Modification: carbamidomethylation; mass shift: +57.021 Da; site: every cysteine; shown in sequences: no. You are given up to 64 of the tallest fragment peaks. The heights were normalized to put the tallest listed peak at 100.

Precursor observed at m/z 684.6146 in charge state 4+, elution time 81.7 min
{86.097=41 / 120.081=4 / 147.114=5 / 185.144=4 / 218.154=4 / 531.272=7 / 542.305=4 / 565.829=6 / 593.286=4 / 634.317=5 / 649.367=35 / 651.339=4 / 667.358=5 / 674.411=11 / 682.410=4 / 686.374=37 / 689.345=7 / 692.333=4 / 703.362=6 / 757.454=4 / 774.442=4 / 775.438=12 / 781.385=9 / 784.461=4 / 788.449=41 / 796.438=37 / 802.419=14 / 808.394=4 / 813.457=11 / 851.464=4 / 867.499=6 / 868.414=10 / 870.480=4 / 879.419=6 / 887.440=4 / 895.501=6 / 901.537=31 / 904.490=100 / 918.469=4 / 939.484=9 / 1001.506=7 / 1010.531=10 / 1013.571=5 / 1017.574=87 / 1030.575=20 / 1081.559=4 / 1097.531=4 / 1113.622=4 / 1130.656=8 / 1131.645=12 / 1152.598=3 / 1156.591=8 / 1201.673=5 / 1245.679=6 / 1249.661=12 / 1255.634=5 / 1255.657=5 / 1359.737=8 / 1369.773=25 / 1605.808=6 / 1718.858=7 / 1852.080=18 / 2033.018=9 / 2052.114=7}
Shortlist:
  VIVHPATGEILAECNTELNTEILAK - 99%
Elemental formula: C119H199N31O40S
Monoisotopic mass: 2734.4211 Da
Mass error: +3.0 ppm
Share of listed intensity explained: 52%
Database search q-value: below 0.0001
Protein match: DNA-directed RNA polymerase subunit beta (rpoB, C3K2Y3)
Protein positions: 305-329
Residues whose order the peaks leave open: V1-G8, T20-L23
Assigned peaks: 86.097 is L/I immonium, 147.114 is y1, 218.154 is y2, 565.829 is b11++, 674.411 is y6, 703.362 is y12++, 775.438 is b8, 788.449 is y7, 901.537 is y8, 904.490 is b9, 1013.571 is y9-NH3, 1017.574 is b10, 1030.575 is y9, 1113.622 is y10-H2O, 1130.656 is b11, 1131.645 is y10, 1201.673 is b12, 1245.679 is y11, 1605.808 is y14, 1718.858 is y15

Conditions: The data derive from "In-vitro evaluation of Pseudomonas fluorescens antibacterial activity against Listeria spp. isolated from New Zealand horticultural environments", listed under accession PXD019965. Species sampled: Pseudomonas fluorescens. Sample details: material: cells; medium: BHI broth; time: 24 h growth; extract: whole-cell lysate, tryptic digest. Digestion enzyme: trypsin. Mass spectrometer used: TripleTOF 6600.